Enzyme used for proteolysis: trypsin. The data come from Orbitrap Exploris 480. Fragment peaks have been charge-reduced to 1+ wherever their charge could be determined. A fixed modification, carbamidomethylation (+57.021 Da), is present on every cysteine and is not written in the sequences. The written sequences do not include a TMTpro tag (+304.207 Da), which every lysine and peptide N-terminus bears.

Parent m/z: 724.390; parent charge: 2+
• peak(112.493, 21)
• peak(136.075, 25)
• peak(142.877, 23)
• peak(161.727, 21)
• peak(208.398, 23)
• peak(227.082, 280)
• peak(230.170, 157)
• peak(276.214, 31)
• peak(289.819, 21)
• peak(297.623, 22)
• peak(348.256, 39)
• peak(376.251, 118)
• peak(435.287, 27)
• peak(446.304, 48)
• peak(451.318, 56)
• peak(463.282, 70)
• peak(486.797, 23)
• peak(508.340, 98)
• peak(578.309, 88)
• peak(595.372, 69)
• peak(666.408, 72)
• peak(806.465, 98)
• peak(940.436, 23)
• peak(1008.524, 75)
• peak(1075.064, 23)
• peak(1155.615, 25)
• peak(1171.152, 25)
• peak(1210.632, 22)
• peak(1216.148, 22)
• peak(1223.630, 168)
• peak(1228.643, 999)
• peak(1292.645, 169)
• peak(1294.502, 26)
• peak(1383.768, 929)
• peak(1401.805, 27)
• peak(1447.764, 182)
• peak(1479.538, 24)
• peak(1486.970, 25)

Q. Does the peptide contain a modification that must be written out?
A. Yes, this peptide carries oxidation on M5.

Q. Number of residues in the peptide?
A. Its length is 9 residues.

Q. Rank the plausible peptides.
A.
1. ASDGM(+15.99)ASGK, probability 99%

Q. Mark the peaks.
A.
348.256	a1
376.251	b1
435.287	a2
451.318	y1
463.282	b2
508.340	y2
578.309	b3
595.372	y3
666.408	y4
806.465	y6-CH4SO
940.436	b7
1008.524	y8-CH4SO
1447.764	parent

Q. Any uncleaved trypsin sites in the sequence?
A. Count: 0.